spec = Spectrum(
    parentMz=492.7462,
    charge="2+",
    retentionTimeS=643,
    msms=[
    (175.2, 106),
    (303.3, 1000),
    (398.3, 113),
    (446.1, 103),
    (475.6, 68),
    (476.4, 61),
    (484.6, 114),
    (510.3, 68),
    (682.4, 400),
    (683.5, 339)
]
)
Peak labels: 175.2 b2 or y1 | 303.3 y2 | 398.3 y3-18 | 484.6 precursor-17^2 | 682.4 y5
Best candidate: SSQEHLQR
How sure: 90%
Chemical formula: C39H65N15O15; Precursor error: -0.6 ppm; Share of listed intensity explained: 73%; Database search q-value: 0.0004; Protein match: Unconventional myosin-XVB (MYO15B, Q96JP2); Precursor neutral mass: 983.478 Da

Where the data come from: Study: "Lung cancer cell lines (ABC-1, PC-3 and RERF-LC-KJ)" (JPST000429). The origin of the sample is Homo sapiens. Conditions of this sample: strain: PC-3; material: cells; health: lung adenocarcinoma. Proteolysis: trypsin. Peptides were fragmented with CID and the spectra were recorded on LTQ Orbitrap. Fragment m/z values are accurate only to about 0.5.